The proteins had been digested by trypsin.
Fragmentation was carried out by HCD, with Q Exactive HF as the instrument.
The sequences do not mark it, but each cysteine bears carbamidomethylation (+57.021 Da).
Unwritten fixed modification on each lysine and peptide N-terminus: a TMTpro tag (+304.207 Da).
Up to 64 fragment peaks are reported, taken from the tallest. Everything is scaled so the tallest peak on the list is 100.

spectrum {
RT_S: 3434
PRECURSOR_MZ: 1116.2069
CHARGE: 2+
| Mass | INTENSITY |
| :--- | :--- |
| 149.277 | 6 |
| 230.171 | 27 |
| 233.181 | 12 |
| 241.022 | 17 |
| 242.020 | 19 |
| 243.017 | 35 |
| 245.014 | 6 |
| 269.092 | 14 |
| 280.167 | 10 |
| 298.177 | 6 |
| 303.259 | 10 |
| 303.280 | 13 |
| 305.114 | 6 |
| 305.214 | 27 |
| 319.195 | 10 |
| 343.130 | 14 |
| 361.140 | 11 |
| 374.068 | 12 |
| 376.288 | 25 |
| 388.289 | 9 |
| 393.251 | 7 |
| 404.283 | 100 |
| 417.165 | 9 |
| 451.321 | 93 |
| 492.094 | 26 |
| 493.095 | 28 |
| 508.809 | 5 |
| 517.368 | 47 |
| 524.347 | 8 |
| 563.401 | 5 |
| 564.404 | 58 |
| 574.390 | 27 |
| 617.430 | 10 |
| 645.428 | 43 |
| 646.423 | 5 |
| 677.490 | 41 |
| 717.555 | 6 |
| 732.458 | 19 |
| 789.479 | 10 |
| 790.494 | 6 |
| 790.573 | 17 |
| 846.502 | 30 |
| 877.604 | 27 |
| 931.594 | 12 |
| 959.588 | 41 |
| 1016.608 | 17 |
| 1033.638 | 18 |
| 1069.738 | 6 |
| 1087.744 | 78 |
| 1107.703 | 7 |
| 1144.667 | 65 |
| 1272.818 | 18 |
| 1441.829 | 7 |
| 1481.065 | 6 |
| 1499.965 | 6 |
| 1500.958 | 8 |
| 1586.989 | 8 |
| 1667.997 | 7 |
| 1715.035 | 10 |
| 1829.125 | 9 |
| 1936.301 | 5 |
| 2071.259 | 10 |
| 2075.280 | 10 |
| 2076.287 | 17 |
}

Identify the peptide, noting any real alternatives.
VLGASGGIGQPLSLLLK, 0.99

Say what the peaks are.
y1 451.321 | y2 564.404 | y3 677.490 | y4 790.573 | y5 877.604 | y7 1087.744 | y9 1272.818 | y13 1586.989 | y15 1715.035 | b1 404.283 | b2 517.368 | b3 574.390 | b4 645.428 | b5 732.458 | b6 789.479 | b7 846.502 | b8 959.588 | b9 1016.608 | b10 1144.667 | b13 1441.829 | b15 1667.997 | y7-H2O 1069.738 | a1 376.288 | a4 617.430 | a8 931.594 | PLS-H2O internal 280.167 | PLS internal 298.177 | PLSLL internal 524.347 | cleaved tag 305.214